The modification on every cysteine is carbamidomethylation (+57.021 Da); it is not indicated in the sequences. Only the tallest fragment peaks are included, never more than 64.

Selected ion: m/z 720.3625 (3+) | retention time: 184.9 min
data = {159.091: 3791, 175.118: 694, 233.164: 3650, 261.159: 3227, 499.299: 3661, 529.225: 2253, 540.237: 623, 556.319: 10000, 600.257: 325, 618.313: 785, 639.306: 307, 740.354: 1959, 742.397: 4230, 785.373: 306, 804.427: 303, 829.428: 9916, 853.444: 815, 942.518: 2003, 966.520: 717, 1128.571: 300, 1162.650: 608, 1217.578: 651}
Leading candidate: FIVEEPSTQDAISWGPINR (99%)
Modifications: none
Molecular formula: C97H147N25O31
Calculated monoisotopic mass: 2158.0695 Da
Cleavages seen: 9 of 18
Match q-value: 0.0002
Protein: Phosphoenolpyruvate carboxykinase (ATP) (pckA, A5VX32)
Protein positions: 51-69
Order not shown by the fragments: F1-I2, V3-E5, P6-Q9, D10-A11, P16-N18
What each peak is: 159.091 -> imm. W, 175.118 -> y1, 233.164 -> a2, 261.159 -> b2, 499.299 -> y4, 529.225 -> internal PSTQD, 556.319 -> y5, 600.257 -> internal PSTQDA, 618.313 -> b5, 742.397 -> y6, 829.428 -> y7, 942.518 -> y8, 1128.571 -> y10, 1217.578 -> b11

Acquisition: Organism: Pseudomonas putida KT2440. Sample details: strain: PaW85 (KT2440 isogenic); material: whole cells; genotype: wild type; medium: M9 glucose + casamino acids; time: mid-log phase. Protease: trypsin. Measured on LTQ Orbitrap XL.